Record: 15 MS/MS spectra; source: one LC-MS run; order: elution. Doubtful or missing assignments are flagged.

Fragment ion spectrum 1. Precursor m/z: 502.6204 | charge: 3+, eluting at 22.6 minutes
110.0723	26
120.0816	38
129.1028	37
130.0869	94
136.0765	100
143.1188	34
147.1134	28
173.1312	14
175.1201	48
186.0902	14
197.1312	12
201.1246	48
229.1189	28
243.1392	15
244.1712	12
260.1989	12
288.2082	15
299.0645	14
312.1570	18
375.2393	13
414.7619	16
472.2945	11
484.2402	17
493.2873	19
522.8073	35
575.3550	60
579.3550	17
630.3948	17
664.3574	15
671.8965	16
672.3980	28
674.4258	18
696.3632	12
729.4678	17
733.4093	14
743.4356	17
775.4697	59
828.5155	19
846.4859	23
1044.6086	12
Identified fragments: [(136.0765, "imm(Y)"), (175.1201, "y1"), (414.7619, "y7²⁺"), (522.8073, "y9²⁺"), (579.3550, "y10²⁺"), (630.3948, "y5"), (671.8965, "y12²⁺"), (729.4678, "y6"), (828.5155, "y7"), (1044.6086, "y9")]
Candidate sequences:
* YGQISEVVVVK[+14.0157]DR [0.65]
* YGQISEVVVVKD[+14.0157]R [0.20]
The doubt is over which residue is modified.
Protein match: Cold-inducible RNA-binding protein (CIRBP, Q14011)

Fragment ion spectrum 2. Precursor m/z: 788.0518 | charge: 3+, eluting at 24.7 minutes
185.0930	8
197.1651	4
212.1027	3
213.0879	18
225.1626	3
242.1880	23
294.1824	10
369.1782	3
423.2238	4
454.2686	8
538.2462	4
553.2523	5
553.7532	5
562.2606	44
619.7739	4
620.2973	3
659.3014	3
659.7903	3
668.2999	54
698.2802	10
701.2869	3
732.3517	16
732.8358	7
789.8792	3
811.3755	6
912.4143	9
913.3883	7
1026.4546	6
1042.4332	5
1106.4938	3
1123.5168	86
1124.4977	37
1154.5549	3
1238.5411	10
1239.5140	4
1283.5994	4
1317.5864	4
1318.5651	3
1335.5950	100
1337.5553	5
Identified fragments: nothing assigned
Candidate sequences: none found

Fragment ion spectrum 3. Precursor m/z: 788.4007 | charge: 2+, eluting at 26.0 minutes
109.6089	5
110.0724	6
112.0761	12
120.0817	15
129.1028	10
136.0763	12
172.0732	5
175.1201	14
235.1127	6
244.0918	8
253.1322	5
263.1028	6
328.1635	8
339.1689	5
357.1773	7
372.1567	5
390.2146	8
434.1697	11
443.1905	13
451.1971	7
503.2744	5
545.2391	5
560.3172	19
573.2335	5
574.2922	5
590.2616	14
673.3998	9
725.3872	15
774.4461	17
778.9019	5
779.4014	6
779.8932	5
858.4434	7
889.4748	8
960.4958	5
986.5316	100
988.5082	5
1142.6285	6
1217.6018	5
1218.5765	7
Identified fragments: [(120.0817, "imm(F)"), (172.0732, "internal GN"), (175.1201, "y1"), (235.1127, "a2"), (263.1028, "b2"), (328.1635, "internal GNK[+27.9949]"), (390.2146, "y3"), (434.1697, "b4"), (443.1905, "b8-H2O²⁺"), (560.3172, "y5"), (573.2335, "b5-NH3"), (590.2616, "b5"), (673.3998, "y6"), (774.4461, "y7"), (779.4014, "parent-H2O²⁺"), (779.8932, "parent-NH3²⁺"), (889.4748, "y8"), (986.5316, "y9"), (1142.6285, "y10")]
Candidate sequences:
* FDGNK[+27.9949]PDTLGLNTR [0.90]
Chemical formula: C67H106N20O24 | Intensity explained: 65%

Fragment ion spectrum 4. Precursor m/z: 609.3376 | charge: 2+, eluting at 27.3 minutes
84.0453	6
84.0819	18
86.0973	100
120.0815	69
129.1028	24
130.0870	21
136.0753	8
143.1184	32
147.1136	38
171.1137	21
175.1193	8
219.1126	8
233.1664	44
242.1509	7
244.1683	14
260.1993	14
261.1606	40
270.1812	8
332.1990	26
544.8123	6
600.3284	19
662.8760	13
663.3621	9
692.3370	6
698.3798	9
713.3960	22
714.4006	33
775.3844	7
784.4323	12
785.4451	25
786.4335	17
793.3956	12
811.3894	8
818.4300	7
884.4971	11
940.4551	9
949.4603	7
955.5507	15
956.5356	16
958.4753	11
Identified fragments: [(84.0453, "imm(E-H2O)"), (84.0819, "imm(K-NH3)"), (86.0973, "imm(L/I)"), (120.0815, "imm(F)"), (129.1028, "y1-H2O"), (130.0870, "y1-NH3"), (136.0753, "imm(Y)"), (147.1136, "y1"), (233.1664, "internal FL-CO"), (260.1993, "y2"), (261.1606, "internal FL"), (544.8123, "y8²⁺"), (600.3284, "parent-H2O²⁺"), (692.3370, "b5-H2O"), (793.3956, "b6-H2O"), (811.3894, "b6"), (818.4300, "y6"), (940.4551, "b7-H2O"), (958.4753, "b7")]
Candidate sequences:
* EQK[+14.0157]FYTFLK [0.80]

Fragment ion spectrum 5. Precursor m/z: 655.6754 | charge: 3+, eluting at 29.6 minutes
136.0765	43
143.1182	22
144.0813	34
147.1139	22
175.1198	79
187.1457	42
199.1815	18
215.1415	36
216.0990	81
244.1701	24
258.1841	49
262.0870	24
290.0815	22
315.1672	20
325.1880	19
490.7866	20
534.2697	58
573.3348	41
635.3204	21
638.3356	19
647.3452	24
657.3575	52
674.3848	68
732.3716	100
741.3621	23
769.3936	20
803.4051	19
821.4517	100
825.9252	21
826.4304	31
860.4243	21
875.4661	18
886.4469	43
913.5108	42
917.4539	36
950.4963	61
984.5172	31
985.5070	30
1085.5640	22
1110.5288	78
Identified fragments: [(175.1198, "y1"), (216.0990, "b2"), (315.1672, "b3"), (534.2697, "y4"), (635.3204, "y5"), (732.3716, "y6"), (769.3936, "y14²⁺"), (803.4051, "y7"), (825.9252, "y15²⁺"), (826.4304, "y15²⁺ 13C"), (860.4243, "y8"), (875.4661, "y16²⁺"), (917.4539, "y9")]
Candidate sequences:
* TNVLGH[+57.0215]LQQGGAPTPFDR [0.70]

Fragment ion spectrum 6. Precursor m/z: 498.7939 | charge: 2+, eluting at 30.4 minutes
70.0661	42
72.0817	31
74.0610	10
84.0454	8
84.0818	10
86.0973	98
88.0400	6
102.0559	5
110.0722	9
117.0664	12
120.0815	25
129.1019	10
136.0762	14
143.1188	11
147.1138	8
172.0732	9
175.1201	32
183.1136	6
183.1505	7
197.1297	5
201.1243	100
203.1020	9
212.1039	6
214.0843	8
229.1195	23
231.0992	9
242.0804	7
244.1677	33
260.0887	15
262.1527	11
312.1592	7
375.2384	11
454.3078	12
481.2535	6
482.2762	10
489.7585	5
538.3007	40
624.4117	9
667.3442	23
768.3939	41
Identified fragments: [(70.0661, "imm(P)"), (72.0817, "imm(V)"), (84.0818, "imm(K-NH3)"), (86.0973, "imm(L/I)"), (88.0400, "imm(D)"), (117.0664, "a1"), (129.1019, "y1-H2O"), (147.1138, "y1"), (242.0804, "b2-H2O"), (244.1677, "y2"), (260.0887, "b2"), (454.3078, "y4"), (624.4117, "y6")]
Candidate sequences:
* [+57.0215]-SDIAVPIPK [0.60]
* SD[+57.0215]IAVPIPK [0.10]
The doubt is over which residue is modified.

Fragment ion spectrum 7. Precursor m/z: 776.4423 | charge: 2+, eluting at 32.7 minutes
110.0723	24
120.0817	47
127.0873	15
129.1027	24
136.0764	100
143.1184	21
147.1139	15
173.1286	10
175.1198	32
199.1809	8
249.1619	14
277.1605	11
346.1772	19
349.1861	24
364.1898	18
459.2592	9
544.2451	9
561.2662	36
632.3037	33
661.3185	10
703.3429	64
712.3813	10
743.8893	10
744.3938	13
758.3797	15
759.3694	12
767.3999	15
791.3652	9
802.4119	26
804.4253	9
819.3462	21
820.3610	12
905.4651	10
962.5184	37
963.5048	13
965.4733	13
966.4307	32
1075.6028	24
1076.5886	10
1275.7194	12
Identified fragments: [(129.1027, "y1-H2O"), (136.0764, "imm(Y)"), (147.1139, "y1"), (249.1619, "a2"), (346.1772, "b3-H2O"), (364.1898, "b3"), (459.2592, "b4-H2O"), (962.5184, "y9"), (1075.6028, "y10"), (1275.7194, "y12")]
Candidate sequences:
* LYSILGTTLK[+14.0157]DEGK [0.20]
* LYSILGTTLKDE[+14.0157]GK [0.10]
* LYSILGTTLKD[+14.0157]EGK [0.05]
The doubt is over which residue is modified.

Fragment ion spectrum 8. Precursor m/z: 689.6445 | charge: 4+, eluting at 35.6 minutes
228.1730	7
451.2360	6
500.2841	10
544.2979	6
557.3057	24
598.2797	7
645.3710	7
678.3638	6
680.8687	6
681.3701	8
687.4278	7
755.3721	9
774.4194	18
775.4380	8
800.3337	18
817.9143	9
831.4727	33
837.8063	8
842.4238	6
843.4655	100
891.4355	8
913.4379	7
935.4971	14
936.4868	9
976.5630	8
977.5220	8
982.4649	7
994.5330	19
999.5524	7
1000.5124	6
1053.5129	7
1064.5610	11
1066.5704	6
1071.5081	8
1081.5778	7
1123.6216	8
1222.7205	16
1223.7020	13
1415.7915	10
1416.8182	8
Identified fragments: [(228.1730, "b2"), (500.2841, "y9²⁺"), (557.3057, "y10²⁺"), (645.3710, "y6"), (817.9143, "y15²⁺"), (843.4655, "y23³⁺"), (891.4355, "y16²⁺"), (999.5524, "y9"), (1081.5778, "y20²⁺")]
Candidate sequences:
* VKPIRPIGIFSGYVDNPDK[+14.0157]TAANIR [0.30]
* VKPIRPIGIFSGYVDNPD[+14.0157]KTAANIR [0.10]
The doubt is over which residue is modified.

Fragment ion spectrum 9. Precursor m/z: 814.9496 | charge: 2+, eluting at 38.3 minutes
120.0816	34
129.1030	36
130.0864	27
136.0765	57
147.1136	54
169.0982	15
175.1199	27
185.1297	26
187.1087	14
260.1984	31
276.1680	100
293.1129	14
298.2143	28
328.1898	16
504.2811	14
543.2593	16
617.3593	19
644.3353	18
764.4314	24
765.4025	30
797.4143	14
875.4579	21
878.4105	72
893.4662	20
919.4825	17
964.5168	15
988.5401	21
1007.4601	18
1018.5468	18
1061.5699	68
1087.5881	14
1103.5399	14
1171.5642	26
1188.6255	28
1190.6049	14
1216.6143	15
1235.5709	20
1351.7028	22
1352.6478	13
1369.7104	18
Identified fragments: [(129.1030, "y1-H2O"), (130.0864, "y1-NH3"), (136.0765, "imm(Y)"), (147.1136, "y1"), (260.1984, "y2"), (293.1129, "b2"), (919.4825, "b7"), (1018.5468, "b8"), (1087.5881, "b9-H2O"), (1188.6255, "b10-H2O"), (1351.7028, "b11-H2O"), (1369.7104, "b11")]
Candidate sequences:
* YEEIVK[+28.0313]EVSTYIK [0.35]

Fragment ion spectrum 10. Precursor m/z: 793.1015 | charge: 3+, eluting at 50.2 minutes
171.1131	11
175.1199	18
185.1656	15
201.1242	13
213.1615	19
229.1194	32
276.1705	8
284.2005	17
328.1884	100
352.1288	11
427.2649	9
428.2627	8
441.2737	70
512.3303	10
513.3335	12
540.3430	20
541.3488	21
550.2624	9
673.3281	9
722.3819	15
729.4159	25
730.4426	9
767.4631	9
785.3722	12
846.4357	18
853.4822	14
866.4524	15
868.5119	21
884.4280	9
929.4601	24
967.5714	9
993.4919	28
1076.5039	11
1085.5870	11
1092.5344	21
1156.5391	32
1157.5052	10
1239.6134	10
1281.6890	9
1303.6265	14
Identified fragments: [(185.1656, "a2"), (213.1615, "b2"), (767.4631, "y6"), (853.4822, "y15²⁺"), (868.5119, "y7"), (967.5714, "y8"), (1281.6890, "y11")]
Candidate sequences:
* LVPNM[+15.9949]TPEVVGEQVTSYLTK[+28.0313]K [0.30]
* LVP[+15.9949]NMTPEVVGEQVTSYLTK[+28.0313]K [0.05]
The doubt is over which residue is modified.

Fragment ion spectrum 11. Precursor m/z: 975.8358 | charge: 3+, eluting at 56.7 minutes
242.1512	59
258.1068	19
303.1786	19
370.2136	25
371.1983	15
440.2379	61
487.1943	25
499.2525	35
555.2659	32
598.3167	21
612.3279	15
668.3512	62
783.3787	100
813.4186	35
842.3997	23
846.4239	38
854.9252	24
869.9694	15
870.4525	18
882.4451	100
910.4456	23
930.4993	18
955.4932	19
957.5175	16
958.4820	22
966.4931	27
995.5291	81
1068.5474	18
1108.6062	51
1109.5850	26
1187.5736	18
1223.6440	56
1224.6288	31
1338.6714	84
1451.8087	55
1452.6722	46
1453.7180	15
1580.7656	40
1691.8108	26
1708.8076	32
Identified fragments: [(598.3167, "b11²⁺"), (813.4186, "b15²⁺"), (869.9694, "b16²⁺"), (930.4993, "b9"), (1187.5736, "y10")]
Candidate sequences:
* VTNVK[+14.0157]DGTTHQTSLELFM[+15.9949]YLNEVAGK [0.25]
* VTNVKD[+14.0157]GTTHQTSLELFM[+15.9949]YLNEVAGK [0.05]
The doubt is over which residue is modified.

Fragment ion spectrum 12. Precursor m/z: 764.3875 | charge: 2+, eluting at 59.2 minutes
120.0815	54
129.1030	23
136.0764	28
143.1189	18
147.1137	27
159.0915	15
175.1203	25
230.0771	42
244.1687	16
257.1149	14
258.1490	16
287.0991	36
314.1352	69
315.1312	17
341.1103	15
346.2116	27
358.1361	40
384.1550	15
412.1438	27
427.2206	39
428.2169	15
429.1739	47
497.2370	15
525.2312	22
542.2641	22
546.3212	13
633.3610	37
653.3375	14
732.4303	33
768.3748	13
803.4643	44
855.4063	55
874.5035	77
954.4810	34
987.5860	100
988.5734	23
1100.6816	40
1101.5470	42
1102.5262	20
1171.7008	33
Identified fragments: [(120.0815, "imm(F)"), (175.1203, "y1"), (257.1149, "b2"), (314.1352, "b3"), (427.2206, "b4"), (542.2641, "y10-H2O²⁺"), (653.3375, "y6"), (768.3748, "y7"), (855.4063, "y8"), (954.4810, "y9"), (1101.5470, "y10"), (1102.5262, "b10")]
Candidate sequences:
* [+27.9949]-LDGLFVSDLNGGHR [0.85]
Chemical formula: C66H102N20O22 | Intensity explained: 32% | Protein match: Low-density lipoprotein receptor-related protein 2 (LRP2, P98164)

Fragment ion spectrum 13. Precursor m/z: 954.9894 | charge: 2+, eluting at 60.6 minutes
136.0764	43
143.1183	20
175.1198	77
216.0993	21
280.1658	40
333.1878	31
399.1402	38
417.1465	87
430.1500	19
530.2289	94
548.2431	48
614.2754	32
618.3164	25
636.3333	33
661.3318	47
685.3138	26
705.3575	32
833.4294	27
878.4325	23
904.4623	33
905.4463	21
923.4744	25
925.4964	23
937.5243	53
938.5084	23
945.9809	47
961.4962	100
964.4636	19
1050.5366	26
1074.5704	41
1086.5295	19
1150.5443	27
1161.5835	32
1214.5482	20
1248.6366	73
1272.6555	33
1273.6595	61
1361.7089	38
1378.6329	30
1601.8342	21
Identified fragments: [(175.1198, "y1"), (333.1878, "y3"), (417.1465, "b4-H2O"), (530.2289, "b5-H2O"), (548.2431, "b5"), (661.3318, "b6"), (705.3575, "y6"), (833.4294, "y7"), (904.4623, "y8"), (945.9809, "parent-H2O²⁺"), (961.4962, "y9"), (1074.5704, "y10"), (1161.5835, "y11"), (1248.6366, "y12"), (1361.7089, "y13")]
Candidate sequences:
* [+27.9949]-GM[+15.9949]TTLLSSLGAQC[+57.0215]VIASR [0.85]
Chemical formula: C78H137N23O28S2 | Intensity explained: 53% | Protein match: 2,4-dienoyl-CoA reductase [(3E)-enoyl-CoA-producing], mitochondrial (DECR1, Q16698)

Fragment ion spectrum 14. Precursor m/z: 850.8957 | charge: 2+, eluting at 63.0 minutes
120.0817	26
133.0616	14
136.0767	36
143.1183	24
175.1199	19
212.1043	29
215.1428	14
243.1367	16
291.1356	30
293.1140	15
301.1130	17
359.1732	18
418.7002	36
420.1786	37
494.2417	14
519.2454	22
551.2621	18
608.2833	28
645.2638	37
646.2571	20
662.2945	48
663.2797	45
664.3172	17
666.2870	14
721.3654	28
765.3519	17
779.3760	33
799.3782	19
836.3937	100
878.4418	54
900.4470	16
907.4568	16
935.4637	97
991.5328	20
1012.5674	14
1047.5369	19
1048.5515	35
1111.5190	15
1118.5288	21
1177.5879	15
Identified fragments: nothing assigned
Candidate sequences: no reliable match

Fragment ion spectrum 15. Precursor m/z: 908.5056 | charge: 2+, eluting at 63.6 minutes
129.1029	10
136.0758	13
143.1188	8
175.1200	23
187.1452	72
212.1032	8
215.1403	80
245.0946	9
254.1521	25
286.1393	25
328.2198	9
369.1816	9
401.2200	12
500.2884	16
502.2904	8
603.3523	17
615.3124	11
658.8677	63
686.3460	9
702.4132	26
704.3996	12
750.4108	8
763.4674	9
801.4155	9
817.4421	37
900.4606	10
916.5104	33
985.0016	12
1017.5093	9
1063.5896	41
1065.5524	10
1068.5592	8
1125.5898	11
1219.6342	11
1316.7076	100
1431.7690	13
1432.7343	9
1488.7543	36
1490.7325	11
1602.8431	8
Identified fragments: [(175.1200, "y1"), (187.1452, "a2"), (215.1403, "b2"), (254.1521, "internal PK[+27.9949]"), (286.1393, "internal LGD"), (328.2198, "b3"), (401.2200, "internal PK[+27.9949]F"), (500.2884, "b9²⁺"), (502.2904, "y4"), (603.3523, "y5"), (615.3124, "internal PK[+27.9949]FVD"), (658.8677, "y11²⁺"), (702.4132, "y6"), (801.4155, "y14²⁺"), (817.4421, "y7"), (916.5104, "y8"), (1063.5896, "y9"), (1316.7076, "y11"), (1431.7690, "y12"), (1488.7543, "y13")]
Candidate sequences:
* TLLGDPK[+27.9949]FVDVTEVVR [0.90]
Chemical formula: C82H134N20O26 | Intensity explained: 77%

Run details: Sampled organism(s): Homo sapiens. Pediatric focal segmental glomerulosclerosis patients were compared by steroid response to find proteins and pathways linked to steroid resistance. Formalin-fixed paraffin-embedded renal biopsies from steroid-sensitive and steroid-resistant patients were profiled by label-free LC-MS/MS proteomics. Sample conditions: material: kidney biopsy, formalin-fixed paraffin-embedded; clinical group: focal segmental glomerulosclerosis (children). Protease used: trypsin. Tandem mass spectra were obtained on Q Exactive HF by means of HCD fragmentation.